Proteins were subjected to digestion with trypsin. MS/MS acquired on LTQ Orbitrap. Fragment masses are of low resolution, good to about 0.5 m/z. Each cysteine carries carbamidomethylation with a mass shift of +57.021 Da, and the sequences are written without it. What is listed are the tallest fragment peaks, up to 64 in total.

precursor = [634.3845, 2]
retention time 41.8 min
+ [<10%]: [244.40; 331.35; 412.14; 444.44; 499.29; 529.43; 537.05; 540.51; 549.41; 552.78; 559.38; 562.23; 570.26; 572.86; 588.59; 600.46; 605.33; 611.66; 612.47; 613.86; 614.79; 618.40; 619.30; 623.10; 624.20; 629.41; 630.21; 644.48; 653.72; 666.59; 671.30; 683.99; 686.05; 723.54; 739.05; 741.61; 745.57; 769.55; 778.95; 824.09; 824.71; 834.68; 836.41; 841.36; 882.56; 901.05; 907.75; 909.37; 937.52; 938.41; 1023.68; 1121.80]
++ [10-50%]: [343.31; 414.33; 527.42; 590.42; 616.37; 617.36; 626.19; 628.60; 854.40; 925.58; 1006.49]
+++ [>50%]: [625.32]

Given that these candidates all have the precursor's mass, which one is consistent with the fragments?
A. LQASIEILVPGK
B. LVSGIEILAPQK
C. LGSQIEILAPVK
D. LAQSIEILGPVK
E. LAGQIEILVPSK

C (LGSQIEILAPVK). Count the b and y ions that match: 2 for A, 1 for B, 12 for C, 4 for D and 4 for E.

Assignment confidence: very high, 99%
Fragment assignments:
- precursor-H2O++, 625.32
- y4, 414.33
- b8, 854.40
- y3, 343.31
- b9, 925.58
- y5, 527.42
- y10-H2O++, 540.51
- y7, 769.55
- y8, 882.56
- b5, 499.29
- b11, 1121.80
- b7, 741.61
- y10++, 549.41
- b7-H2O, 723.54